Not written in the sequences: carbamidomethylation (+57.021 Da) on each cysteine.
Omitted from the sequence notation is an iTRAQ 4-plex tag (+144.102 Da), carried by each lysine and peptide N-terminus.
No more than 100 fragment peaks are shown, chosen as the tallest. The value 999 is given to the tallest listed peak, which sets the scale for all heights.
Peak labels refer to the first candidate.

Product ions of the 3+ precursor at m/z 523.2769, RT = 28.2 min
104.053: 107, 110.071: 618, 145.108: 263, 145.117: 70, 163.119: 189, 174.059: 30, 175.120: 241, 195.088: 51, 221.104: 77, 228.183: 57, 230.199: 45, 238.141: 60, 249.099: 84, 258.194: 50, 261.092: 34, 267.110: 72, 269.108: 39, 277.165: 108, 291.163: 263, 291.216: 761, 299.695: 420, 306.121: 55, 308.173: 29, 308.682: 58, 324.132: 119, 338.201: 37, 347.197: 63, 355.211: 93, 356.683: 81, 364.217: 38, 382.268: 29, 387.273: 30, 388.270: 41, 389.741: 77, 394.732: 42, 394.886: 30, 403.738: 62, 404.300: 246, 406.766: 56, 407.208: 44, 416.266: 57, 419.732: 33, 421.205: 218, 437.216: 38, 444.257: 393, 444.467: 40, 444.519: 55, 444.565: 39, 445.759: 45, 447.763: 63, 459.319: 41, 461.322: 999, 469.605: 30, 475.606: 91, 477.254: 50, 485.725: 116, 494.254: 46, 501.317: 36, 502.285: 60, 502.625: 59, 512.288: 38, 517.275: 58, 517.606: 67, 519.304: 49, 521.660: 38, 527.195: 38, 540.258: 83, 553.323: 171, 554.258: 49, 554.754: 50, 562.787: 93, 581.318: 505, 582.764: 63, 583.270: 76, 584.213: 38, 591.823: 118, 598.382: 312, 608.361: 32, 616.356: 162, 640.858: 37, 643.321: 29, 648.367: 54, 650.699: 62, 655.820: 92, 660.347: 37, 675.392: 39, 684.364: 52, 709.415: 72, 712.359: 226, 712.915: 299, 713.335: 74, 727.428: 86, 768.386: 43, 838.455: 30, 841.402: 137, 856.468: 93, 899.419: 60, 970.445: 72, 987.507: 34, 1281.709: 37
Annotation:
291.216,y1 +K
404.300,y2 +I
461.322,y3 +G
598.382,y4 +H
299.695,y4²⁺
727.428,y5 +E
364.217,y5²⁺
856.468,y6 +E
987.507,y7 +M
494.254,y7²⁺
562.787,y8²⁺ +H
655.820,y10²⁺ +GE
258.194,b1 +I
444.257,b3 +GE
581.318,b4 +H
291.163,b4²⁺
712.359,b5 +M
356.683,b5²⁺
841.402,b6 +E
421.205,b6²⁺
970.445,b7 +E
485.725,b7²⁺
554.258,b8²⁺ +H
582.764,b9²⁺ +G
387.273,y2-NH3
709.415,y5-H2O
355.211,y5-H2O²⁺
838.455,y6-H2O
419.732,y6-H2O²⁺
230.199,a1
416.266,a3
553.323,a4
684.364,a5
517.275,prec-H2O³⁺
517.606,prec-NH3³⁺
195.088,internal HG
249.099,internal EH-H2O
261.092,internal ME
267.110,internal EH
269.108,internal HM
306.121,internal GEH-H2O
308.173,internal HGI
324.132,internal GEH
437.216,internal EHGI
527.195,internal EHME
104.053,Imm-M
110.071,Imm-H
145.108,tag ion
554.754,b8²⁺ M+1
583.270,b9²⁺ M+1
Top candidate: IGEHMEEHGIK
Assignment confidence: 0.99
Mods: only the fixed ones | Calculated mass: 1566.8068 Da | Precursor error: +1.3 ppm | Bonds covered: 9 of 10 | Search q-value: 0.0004 | Observed mass: 1566.809 Da | Residues the ladder does not order: G2-E3

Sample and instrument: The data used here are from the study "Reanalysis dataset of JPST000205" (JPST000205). Sample organism: Homo sapiens. The peptides come from proteins digested with trypsin. Mass spectrometer: LTQ Orbitrap Velos.